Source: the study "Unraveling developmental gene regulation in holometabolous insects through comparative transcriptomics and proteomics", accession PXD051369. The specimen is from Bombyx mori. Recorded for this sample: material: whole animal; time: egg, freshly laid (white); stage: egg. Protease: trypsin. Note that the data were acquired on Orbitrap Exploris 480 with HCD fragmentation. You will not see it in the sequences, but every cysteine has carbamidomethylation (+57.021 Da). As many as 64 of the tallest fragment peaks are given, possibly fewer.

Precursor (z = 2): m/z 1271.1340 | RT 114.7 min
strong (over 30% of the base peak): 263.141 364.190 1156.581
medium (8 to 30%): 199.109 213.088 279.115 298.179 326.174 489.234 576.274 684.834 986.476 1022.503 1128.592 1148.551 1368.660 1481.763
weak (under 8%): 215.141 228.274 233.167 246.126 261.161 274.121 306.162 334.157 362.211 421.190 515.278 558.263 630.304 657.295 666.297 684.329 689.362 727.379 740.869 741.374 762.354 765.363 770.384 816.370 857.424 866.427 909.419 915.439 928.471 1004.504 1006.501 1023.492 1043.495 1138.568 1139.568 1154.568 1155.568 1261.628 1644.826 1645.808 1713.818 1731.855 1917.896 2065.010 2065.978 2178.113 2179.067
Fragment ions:
y2: 263.141
b12: 1156.581
y3: 364.190
LPD internal: 326.174
PD internal: 213.088
b14: 1368.660
b10: 986.476
b14++: 684.834
TP internal: 199.109
b15: 1481.763
a12: 1128.592
PDIYS internal: 576.274
b6: 630.304
SW internal: 274.121
b16: 1644.826
b9: 915.439
b11: 1043.495
b8: 816.370
SWF internal: 421.190
PDIYSW internal: 762.354
IT internal: 215.141
FI internal: 261.161
b17-H2O++: 857.424
FI-CO internal: 233.167
b15++: 741.374
WF internal: 334.157
b17-H2O: 1713.818
FIT internal: 362.211
b17: 1731.855
b19: 2065.010
WF-CO internal: 306.162
b12-NH3: 1139.568
b17++: 866.427
b20: 2178.113
b12-H2O: 1138.568
SW-CO internal: 246.126
Candidate sequences:
1. KAVGHDGEVAGLPDIYSWFITPF with a sodium ion in place of a proton (+21.982 Da); the site is not settled (prob. 0.90)